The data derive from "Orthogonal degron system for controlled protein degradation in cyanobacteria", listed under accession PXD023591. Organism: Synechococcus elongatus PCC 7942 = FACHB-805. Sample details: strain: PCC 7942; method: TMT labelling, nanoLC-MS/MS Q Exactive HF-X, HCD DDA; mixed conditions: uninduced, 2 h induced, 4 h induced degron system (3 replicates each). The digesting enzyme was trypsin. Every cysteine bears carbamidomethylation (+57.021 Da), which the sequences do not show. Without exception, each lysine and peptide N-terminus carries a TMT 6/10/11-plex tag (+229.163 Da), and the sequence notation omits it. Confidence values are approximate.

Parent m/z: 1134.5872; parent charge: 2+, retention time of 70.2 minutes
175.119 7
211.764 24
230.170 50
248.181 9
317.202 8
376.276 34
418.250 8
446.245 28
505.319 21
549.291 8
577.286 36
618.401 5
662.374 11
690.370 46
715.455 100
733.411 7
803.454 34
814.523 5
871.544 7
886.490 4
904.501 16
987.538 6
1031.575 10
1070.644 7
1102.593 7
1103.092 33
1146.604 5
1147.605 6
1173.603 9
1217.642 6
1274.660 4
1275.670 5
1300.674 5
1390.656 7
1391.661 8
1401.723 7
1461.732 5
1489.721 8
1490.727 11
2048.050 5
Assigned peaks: 376.276 y1 | 505.319 y2 | 618.401 y3 | 715.455 y4 | 814.523 y5 | 871.544 y6 | 1031.575 y7 | 1146.604 y8 | 1217.642 y9 | 317.202 b1 | 446.245 b2 | 577.286 b3 | 690.370 b4 | 803.454 b5 | 904.501 b6 | 1300.674 y10-CH4SO | 1401.723 y11-CH4SO | 886.490 b6-H2O | 987.538 b7-CH4SO | 1173.603 b9-CH4SO | 1390.656 b11-CH4SO | 1489.721 b12-CH4SO | 418.250 a2 | 549.291 a3 | 662.374 a4 | 1102.593 precursor-CH4SO^2 | 230.170 tag ion | 1147.605 y8 isotope | 1391.661 b11-CH4SO isotope | 1490.727 b12-CH4SO isotope
Sequences that fit:
  SEMLLTM(+15.99)ADCGVPIEK (prob. 99%)
Error: -0.8 ppm | Matched intensity: 83% | Bonds covered: 15 of 15 | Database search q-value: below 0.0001 | Residues the ladder does not order: none